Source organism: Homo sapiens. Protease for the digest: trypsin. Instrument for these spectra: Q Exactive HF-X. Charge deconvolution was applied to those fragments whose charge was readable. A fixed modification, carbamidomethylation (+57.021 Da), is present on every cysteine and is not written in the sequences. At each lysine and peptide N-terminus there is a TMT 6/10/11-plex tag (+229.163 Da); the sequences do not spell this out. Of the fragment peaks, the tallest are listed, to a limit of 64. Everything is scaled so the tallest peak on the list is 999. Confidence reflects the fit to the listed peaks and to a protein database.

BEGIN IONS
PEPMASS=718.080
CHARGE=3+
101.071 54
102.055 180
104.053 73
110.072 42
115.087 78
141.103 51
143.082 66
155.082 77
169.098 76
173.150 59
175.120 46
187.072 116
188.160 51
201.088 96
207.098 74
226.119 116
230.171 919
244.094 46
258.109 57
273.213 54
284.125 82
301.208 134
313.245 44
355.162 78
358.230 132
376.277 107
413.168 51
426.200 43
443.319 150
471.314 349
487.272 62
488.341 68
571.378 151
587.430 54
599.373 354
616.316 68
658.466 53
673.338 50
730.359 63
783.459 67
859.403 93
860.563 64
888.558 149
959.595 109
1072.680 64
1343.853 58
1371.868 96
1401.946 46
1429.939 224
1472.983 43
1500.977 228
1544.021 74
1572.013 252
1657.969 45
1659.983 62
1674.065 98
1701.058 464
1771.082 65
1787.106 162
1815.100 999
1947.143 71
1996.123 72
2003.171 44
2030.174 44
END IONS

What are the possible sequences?
KATEALKAAENMTS
Assignment confidence: 99%
Alternatives: nothing close

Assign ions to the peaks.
[(207.098, "y2"), (587.430, "b1"), (658.466, "b2"), (888.558, "b4"), (959.595, "b5"), (1072.680, "b6"), (1429.939, "b7"), (1500.977, "b8"), (1572.013, "b9"), (1701.058, "b10"), (1815.100, "b11"), (2030.174, "b13-NH3"), (860.563, "a4"), (1401.946, "a7"), (1472.983, "a8"), (1544.021, "a9"), (1787.106, "a11"), (102.055, "immonium E"), (104.053, "immonium M"), (230.171, "cleaved tag")]

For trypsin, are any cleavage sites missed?
The peptide has 2, after K1 and K7.

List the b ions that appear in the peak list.
b1, b2, b4, b5, b6, b7, b8, b9, b10 and b11.

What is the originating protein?
Mitotic-spindle organizing protein 1 (MZT1, Q08AG7), residues 69 to 82.

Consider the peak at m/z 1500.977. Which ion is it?
m/z 1500.977 corresponds to b8, i.e. the first 8 residues (KATEALKA), charge 1+.